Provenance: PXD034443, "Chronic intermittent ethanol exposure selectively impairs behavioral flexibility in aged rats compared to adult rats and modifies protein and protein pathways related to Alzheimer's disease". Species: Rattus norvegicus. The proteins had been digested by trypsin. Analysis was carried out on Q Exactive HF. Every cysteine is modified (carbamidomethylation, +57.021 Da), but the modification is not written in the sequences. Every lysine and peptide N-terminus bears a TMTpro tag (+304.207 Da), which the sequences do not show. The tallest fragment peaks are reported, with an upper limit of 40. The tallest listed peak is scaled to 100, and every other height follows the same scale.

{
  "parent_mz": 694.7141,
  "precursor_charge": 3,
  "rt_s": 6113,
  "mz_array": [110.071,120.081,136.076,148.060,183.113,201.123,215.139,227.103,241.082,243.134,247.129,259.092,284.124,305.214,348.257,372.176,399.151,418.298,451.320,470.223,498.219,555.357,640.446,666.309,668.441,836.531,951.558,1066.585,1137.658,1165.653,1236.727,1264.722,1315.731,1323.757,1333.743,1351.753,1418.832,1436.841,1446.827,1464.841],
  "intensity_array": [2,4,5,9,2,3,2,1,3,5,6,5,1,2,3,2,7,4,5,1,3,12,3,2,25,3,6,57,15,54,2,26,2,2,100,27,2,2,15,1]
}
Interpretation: LHLPADDVVSIIEEVE
Estimated probability: 0.99
Elemental formula: C87[13C]7H153N19[15N]2O31
Monoisotopic mass: 2081.1217 Da
Error: -0.6 ppm
Matched intensity: 94%
Backbone bonds with an ion: 12 of 15
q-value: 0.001
Protein match: Neurosecretory protein VGF (Vgf, P20156)
Protein positions: 466-481
Organism: Rattus norvegicus
Specificity: one end was not made by the enzyme
Residues whose order the peaks leave open: P4-A5, I12-E14
Peak labels: H immonium 110.071 | y1 148.060 | internal-SI-H2O 183.113 | internal-SI 201.123 | internal-IE-CO 215.139 | internal-EE-H2O 241.082 | internal-IE 243.134 | y2 247.129 | internal-EE 259.092 | internal-PAD 284.124 | whole tag 305.214 | internal-IEE 372.176 | internal-PADD 399.151 | b1 418.298 | internal-PADDV 498.219 | b2 555.357 | a3 640.446 | b3 668.441 | b5 836.531 | b6 951.558 | b7 1066.585 | a8 1137.658 | b8 1165.653 | a9 1236.727 | b9 1264.722 | a10 1323.757 | b10-H2O 1333.743 | b10 1351.753 | a11 1436.841 | b11-H2O 1446.827 | b11 1464.841